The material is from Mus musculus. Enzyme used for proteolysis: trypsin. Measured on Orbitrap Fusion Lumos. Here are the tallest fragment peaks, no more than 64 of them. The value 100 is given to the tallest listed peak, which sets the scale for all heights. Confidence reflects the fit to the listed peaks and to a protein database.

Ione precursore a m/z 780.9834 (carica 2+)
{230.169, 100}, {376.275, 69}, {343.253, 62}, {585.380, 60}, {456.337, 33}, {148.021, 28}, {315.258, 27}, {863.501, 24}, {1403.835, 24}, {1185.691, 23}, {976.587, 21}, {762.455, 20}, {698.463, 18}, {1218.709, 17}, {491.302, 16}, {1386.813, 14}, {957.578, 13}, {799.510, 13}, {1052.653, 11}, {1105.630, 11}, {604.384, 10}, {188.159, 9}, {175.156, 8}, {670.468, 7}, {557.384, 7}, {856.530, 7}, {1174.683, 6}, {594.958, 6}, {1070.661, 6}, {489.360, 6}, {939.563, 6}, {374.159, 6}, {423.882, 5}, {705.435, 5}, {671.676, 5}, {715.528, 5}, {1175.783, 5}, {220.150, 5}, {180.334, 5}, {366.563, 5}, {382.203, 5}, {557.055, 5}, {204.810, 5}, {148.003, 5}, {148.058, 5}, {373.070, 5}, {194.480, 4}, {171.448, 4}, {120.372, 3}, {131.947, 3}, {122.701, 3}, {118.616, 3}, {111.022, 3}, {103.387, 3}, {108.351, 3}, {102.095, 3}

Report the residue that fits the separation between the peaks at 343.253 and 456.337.
Measured gap 113.084 versus residue mass 113.084: a match to leucine or isoleucine (L/I).

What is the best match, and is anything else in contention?
(tmt)-LLELTGTIDK(tmt) - 0.99

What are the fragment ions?
  230.17 cleaved tag
  315.26 a1
  343.25 b1
  376.28 y1
  456.34 b2
  491.30 y2
  557.38 a3
  585.38 b3
  604.38 y3
  670.47 a4
  698.46 b4
  705.44 y4
  762.46 y5
  799.51 b5
  856.53 b6
  863.50 y6
  939.56 b7-H2O
  957.58 b7
  976.59 y7
  1052.65 b8-H2O
  1070.66 b8
  1105.63 y8
  1185.69 b9
  1218.71 y9

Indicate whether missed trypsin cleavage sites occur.
Count: 0.

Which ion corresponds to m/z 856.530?
What appears at m/z 856.530 is b6, namely the first 6 residues (LLELTG), charge 1+.